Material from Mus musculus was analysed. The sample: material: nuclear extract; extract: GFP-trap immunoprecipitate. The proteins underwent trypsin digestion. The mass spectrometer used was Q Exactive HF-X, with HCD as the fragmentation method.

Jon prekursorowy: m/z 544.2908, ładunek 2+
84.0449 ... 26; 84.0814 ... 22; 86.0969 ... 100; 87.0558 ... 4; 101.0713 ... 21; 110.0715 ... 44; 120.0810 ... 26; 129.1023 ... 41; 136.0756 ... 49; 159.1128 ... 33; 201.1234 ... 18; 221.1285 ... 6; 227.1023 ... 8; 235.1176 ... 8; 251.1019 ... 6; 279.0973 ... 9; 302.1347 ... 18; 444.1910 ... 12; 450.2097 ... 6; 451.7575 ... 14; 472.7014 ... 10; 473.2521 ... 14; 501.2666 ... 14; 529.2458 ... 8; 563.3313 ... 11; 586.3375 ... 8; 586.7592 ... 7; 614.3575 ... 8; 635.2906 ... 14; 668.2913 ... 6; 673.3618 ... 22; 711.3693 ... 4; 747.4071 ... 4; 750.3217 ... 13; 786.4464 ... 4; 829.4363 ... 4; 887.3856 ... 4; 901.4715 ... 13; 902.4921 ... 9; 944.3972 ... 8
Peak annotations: [(86.0969, "immonium L/I"), (159.1128, "a2"), (302.1347, "b3"), (473.2521, "y5"), (586.3375, "y6"), (673.3618, "y7"), (711.3693, "b8-H2O"), (786.4464, "y8"), (901.4715, "y9")]
Top hit: SVDISLGGSPR, almost certain, 99%
Modifications: none; Calculated mass: 1086.5669 Da; Precursor error: +0.1 ppm; Intensity explained: 33%; Cleavages seen: 5 of 10; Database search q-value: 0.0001; Protein: Pleckstrin homology domain-containing family A member 7 (Plekha7, Q3UIL6); Protein positions: 601-611; Observed mass: 1086.567 Da; Stretches of unproven order: S1-V2, G7-R11